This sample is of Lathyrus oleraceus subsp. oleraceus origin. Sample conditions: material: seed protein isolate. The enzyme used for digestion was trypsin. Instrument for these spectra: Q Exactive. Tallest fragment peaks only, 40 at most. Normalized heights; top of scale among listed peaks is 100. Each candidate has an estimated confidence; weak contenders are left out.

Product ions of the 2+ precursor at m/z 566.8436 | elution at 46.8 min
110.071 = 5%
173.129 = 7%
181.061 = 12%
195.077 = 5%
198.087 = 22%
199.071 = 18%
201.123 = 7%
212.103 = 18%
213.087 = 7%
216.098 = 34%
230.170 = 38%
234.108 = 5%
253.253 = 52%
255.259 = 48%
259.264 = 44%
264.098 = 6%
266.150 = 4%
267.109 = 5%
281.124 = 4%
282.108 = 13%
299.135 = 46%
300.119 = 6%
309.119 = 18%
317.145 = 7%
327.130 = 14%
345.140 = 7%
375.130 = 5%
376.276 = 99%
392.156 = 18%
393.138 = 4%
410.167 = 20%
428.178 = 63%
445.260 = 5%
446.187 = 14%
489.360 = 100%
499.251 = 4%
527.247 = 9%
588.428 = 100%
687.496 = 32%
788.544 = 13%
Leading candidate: [+42.0106]-SSQTVVLK[+229.1629]
How sure: secure
PTMs: acetylation on the N-terminus and a TMT 6/10/11-plex tag on K8 | Formula: C47[13C]4H90N11[15N]O16 | Calculated mass: 1131.6702 Da | Precursor mass error: +2.1 ppm | Share of listed intensity explained: 62% | Backbone bonds with an ion: 5 of 7 | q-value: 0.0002 | Source protein: HMA domain-containing protein (KIW84_062927, A0A9D5A453) | Residues the ladder does not order: S1-Q3
Annotated peaks: [(173.129, "internal-TV-CO"), (198.087, "internal-SQ-H2O"), (199.071, "b2-H2O"), (201.123, "internal-TV"), (216.098, "internal-SQ"), (230.170, "cleaved tag"), (317.145, "a3"), (327.130, "b3-H2O"), (345.140, "b3"), (376.276, "y1"), (428.178, "b4-H2O"), (446.187, "b4"), (489.360, "y2"), (527.247, "b5-H2O"), (588.428, "y3"), (687.496, "y4"), (788.544, "y5")]